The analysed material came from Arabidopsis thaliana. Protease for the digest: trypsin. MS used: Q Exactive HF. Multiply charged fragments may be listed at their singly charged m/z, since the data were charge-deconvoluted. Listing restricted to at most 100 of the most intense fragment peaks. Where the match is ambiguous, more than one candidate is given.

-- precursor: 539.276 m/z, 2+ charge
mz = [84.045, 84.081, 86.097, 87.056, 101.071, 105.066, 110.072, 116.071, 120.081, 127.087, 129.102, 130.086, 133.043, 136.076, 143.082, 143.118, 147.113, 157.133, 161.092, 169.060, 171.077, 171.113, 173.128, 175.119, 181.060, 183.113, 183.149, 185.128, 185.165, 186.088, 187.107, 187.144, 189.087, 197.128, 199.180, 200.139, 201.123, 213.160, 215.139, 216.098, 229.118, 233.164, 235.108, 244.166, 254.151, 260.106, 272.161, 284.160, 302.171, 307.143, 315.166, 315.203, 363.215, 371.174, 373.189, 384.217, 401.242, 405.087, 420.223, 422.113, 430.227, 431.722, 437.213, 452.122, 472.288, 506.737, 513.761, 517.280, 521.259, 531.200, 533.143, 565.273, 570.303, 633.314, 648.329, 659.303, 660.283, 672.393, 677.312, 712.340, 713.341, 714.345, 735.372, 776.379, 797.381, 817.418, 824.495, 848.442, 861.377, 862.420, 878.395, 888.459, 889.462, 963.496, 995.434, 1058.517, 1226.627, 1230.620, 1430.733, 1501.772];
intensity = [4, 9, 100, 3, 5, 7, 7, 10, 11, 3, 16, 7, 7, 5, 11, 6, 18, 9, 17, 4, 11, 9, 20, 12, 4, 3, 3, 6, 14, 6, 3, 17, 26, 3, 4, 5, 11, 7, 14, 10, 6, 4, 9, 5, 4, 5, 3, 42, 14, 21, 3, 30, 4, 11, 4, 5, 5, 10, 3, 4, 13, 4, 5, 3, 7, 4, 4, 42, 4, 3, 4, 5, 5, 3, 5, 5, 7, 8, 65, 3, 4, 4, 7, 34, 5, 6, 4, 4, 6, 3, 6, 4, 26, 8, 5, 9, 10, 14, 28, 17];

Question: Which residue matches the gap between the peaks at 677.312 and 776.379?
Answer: Gap 99.067: valine (V), residue mass 99.068.

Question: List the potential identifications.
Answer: STLVC[Carbamidomethyl]PIC[Carbamidomethyl]K (prob. 99%)

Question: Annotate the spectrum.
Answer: imm. L/I 86.097, y5 677.312, y4 517.280, b3-H2O 284.160, y6 776.379, b2 189.087, y7 889.462, y2 307.143, y1 147.113, internal-TL-CO 187.144, a2 161.092, y1-H2O 129.102, internal-LV-CO 185.165, b3 302.171, internal-TL 215.139, internal-C[Carbamidomethyl]PI 371.174, b2-H2O 171.077, imm. K-NH3 84.081, internal-LV 213.160, y1-NH3 130.086, y5-NH3 660.283, imm. C(cam) 133.043, b4 401.242, internal-VC[Carbamidomethyl] 260.106, internal-LVC[Carbamidomethyl] 373.189, y3 420.223, internal-TL-H2O 197.128

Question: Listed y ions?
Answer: y1, y2, y3, y4, y5, y6 and y7.